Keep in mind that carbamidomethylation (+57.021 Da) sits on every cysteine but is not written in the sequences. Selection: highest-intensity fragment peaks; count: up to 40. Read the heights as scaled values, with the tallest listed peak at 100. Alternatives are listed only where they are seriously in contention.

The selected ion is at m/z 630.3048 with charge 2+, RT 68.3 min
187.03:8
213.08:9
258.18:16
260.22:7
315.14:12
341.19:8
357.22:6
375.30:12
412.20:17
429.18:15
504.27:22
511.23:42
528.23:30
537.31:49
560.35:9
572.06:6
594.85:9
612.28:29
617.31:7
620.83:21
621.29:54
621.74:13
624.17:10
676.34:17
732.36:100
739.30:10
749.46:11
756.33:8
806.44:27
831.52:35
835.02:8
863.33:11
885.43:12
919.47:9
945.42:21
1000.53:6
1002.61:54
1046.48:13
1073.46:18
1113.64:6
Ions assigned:
- y6, 732.36
- precursor-H2O²⁺, 621.29
- y9, 1002.61
- y10²⁺, 537.31
- b6-NH3, 511.23
- y7, 831.52
- b6, 528.23
- y4, 504.27
- y8, 945.42
- y10, 1073.46
- b5-NH3, 412.20
- b3, 258.18
- b5, 429.18
- b4, 315.14
- b9, 885.43
- y3, 375.30
- b8-NH3, 739.30
- b8, 756.33
- b2, 187.03
- y5, 617.31
- y2, 260.22
- b10, 1000.53
- b11, 1113.64
- y3-H2O, 357.22
Ranking:
1. DAAGNVDIEDLK (99%)
Mods: none; Chemical formula: C52H86N14O22; Theoretical neutral mass: 1258.6041 Da; Matched intensity: 73%; Protein: Uncharacterized protein (AB1Y20_006499, A0AB34IXM1); Taxon: Prymnesium parvum; Observed mass: 1258.595 Da; Order not fixed by the main ion series: D1-A2

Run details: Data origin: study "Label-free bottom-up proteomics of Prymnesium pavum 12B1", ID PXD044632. Source organism: Prymnesium parvum. Experimental condition: strain: 12B1; material: lyophilized cell pellet; extract: tryptic peptides (urea/SDS lysate). Digestion protease: trypsin. Instrument: Orbitrap Fusion (fragmentation by CID). Expect fragment mass errors of up to 0.5 m/z.